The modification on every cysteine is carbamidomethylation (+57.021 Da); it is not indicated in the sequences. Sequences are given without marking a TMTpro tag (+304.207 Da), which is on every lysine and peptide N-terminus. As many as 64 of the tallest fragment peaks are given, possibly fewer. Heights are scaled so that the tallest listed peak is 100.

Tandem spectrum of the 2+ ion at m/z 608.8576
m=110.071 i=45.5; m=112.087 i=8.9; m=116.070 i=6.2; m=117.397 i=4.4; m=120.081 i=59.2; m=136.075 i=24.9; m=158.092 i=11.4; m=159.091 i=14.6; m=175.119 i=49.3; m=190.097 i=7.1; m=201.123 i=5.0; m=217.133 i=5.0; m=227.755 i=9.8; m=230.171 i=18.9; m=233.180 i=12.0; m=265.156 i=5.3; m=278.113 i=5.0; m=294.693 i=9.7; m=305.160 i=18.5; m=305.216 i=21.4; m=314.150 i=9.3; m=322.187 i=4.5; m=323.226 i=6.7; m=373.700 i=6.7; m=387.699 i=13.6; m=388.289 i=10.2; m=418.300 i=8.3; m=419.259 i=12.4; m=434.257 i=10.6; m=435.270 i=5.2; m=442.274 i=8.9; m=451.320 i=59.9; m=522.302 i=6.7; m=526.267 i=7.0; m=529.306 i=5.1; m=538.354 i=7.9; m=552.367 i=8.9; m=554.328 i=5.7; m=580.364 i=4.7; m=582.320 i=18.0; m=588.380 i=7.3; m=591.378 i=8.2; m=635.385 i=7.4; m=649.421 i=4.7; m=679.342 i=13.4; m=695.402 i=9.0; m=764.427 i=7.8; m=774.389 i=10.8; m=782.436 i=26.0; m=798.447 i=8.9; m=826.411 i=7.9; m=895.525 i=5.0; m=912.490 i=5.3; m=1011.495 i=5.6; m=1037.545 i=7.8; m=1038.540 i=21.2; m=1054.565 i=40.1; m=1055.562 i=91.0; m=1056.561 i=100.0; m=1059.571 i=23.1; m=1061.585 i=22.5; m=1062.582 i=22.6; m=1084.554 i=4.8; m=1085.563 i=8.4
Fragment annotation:
  120.081 imm F
  175.119 y(1)
  782.436 b(4)
  136.075 imm Y
  305.216 tag ion
  305.160 y(2)-NH3
  582.320 b(2)
  419.259 b(1)
  158.092 y(1)-NH3
  695.402 b(3)
  112.087 imm R-NH3
  798.447 y(6)
  764.427 b(4)-H2O
  635.385 y(5)
  522.302 y(4)
  554.328 a(2)
  435.270 y(3)
  895.525 b(5)
  322.187 y(2)
Potential peptides:
1) NYLSIFR [0.90]
Modified residues: only the fixed ones | Chemical formula: C51[13C]7H90N12[15N]2O14 | Precursor mass error: +5.7 ppm | Matched intensity: 30% | Bond coverage: 6 of 6 | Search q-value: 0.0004 | Neutral mass: 1215.701 Da

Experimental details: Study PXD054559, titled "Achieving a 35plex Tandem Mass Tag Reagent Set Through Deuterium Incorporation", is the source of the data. The sample comes from Homo sapiens. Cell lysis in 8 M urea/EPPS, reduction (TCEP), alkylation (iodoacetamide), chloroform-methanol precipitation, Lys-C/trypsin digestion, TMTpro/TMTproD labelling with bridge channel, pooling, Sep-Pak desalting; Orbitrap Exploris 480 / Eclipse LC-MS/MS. Enzyme used for proteolysis: trypsin. For these spectra the fragmentation method was HCD.